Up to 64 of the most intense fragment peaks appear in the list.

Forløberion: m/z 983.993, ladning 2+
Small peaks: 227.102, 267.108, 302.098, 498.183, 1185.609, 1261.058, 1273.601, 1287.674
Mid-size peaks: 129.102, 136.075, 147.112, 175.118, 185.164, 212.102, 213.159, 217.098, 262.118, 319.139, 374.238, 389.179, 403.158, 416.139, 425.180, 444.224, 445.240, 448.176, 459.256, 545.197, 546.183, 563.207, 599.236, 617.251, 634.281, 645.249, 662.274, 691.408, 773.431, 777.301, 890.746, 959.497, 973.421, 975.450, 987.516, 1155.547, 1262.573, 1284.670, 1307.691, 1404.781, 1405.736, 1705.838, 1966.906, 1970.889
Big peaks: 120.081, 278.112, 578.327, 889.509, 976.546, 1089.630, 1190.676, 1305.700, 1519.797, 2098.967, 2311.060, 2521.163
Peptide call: FNGEDVDTISPTLGFNIK (confident)
Theoretical neutral mass: 1965.9684 Da
Bond coverage: 13 of 17
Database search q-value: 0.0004
Source protein: ADP-ribosylation factor-like protein 2 (Arl2, Q9D0J4)
Protein positions: 36-53
Taxon: Mus musculus
Observed mass: 1965.971 Da
Annotated peaks:
- y9, 976.55
- y12, 1305.70
- y8, 889.51
- imm. F, 120.08
- y11, 1190.68
- y5, 578.33
- y10, 1089.63
- y14, 1519.80
- b2, 262.12
- y1-H2O, 129.10
- b5, 563.21
- b5-NH3, 546.18
- y3, 374.24
- b3, 319.14
- y1, 147.11
- b9-H2O, 973.42
- y6, 691.41
- b4, 448.18
- b6-NH3, 645.25
- NGED internal, 416.14
- b6, 662.27
- b5-H2O, 545.20
- a6, 634.28
- b7, 777.30
- GED internal, 302.10

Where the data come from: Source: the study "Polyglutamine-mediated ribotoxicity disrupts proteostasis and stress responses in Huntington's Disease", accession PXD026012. Species listed for the study: Homo sapiens and Mus musculus. Sample conditions: method: HCD, Orbitrap MS/MS peak list (MaxQuant). Protease used: trypsin. The software merged each recognised isotope cluster into one peak at charge 1.